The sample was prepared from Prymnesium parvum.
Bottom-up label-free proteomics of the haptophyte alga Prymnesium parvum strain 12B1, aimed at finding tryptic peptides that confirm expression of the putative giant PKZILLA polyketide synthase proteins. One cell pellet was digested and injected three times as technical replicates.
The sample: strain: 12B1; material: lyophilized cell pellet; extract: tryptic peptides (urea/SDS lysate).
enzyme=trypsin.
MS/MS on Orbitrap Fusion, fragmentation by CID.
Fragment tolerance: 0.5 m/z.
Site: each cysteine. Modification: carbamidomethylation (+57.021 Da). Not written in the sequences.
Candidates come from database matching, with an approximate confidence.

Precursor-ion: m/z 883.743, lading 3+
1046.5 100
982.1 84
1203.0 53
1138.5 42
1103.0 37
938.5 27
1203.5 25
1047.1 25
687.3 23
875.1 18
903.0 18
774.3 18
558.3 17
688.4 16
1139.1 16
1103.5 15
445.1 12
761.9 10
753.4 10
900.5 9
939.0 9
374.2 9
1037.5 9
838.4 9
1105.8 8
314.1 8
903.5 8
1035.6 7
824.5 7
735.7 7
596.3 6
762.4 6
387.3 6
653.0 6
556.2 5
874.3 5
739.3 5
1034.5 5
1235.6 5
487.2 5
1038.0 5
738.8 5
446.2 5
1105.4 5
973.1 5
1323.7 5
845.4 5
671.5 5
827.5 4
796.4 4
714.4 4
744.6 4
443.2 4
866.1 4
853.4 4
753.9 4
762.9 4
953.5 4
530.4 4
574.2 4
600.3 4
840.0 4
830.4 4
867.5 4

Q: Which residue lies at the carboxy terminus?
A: R (arginine).

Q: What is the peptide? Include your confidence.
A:
1. MLEALESAEQATAITHEGQMAFDR: very high, 99%

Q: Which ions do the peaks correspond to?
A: b3 (374.2), b4 (445.1), b4 iso1 (446.2), b5 (558.3), y11++ (653.0), b6 (687.3), y13++ (738.8), b7 or y14++ (774.3), y7 (824.5), y15++ (838.4), b8 (845.4), y16++ (903.0), y17++ (938.5), y8 (953.5), y18++ (982.1), y19-H2O++ (1037.5), y19++ (1046.5), y20++ (1103.0), y21++ (1138.5), y22++ (1203.0)